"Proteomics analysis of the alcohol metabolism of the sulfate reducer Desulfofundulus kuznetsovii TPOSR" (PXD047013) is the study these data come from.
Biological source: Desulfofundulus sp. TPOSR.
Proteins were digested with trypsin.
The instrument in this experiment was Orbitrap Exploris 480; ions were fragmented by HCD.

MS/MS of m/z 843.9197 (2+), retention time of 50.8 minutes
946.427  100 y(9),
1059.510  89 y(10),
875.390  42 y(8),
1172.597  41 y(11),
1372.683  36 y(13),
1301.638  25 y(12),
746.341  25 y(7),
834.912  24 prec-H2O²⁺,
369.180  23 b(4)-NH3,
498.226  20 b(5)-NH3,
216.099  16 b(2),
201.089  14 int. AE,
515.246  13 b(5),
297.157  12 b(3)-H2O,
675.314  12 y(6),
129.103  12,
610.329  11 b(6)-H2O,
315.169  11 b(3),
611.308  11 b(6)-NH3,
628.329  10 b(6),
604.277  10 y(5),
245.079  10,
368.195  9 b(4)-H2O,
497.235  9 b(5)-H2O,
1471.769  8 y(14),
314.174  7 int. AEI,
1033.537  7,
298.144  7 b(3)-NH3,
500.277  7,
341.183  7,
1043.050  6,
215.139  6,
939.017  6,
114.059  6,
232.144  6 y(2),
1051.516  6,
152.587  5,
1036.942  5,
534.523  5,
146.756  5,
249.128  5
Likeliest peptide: QSVAEILAEAANEEGR (0.50); or QSVAEIIAEAANEEGR (0.50)
Mass alone cannot separate the I and L versions.